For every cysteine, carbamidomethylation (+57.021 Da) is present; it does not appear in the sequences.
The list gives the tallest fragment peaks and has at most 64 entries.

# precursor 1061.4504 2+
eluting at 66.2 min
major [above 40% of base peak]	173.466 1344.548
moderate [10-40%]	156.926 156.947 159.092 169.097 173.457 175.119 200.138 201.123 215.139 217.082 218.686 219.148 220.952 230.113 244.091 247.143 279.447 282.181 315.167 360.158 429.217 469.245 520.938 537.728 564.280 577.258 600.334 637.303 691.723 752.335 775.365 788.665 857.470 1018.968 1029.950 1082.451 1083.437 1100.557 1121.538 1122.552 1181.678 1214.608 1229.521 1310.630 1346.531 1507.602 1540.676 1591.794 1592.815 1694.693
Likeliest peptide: PALM[Oxidation]WYDFSQDDSNNFR
Reliability: 99%
Alternative assignments: none found
Modifications: oxidation on M4 | Formula: C94H128N24O31S | Calculated mass: 2120.8898 Da | Error: -1.7 ppm | Matched intensity: 26% | Order taken from the database: P1-A2, S9-D11, S13-F16
Matched peaks:
m/z 159.092: imm(W)
m/z 169.097: b2
m/z 175.119: y1
m/z 282.181: b3
m/z 429.217: b4
m/z 637.303: y5
m/z 752.335: y6
m/z 1082.451: y9
m/z 1229.521: y10
m/z 1344.548: y11
m/z 1507.602: y12

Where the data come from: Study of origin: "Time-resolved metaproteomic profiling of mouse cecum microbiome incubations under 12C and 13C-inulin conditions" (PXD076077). Proteins were cut into peptides with trypsin. MS/MS on Orbitrap Fusion, fragmentation by HCD.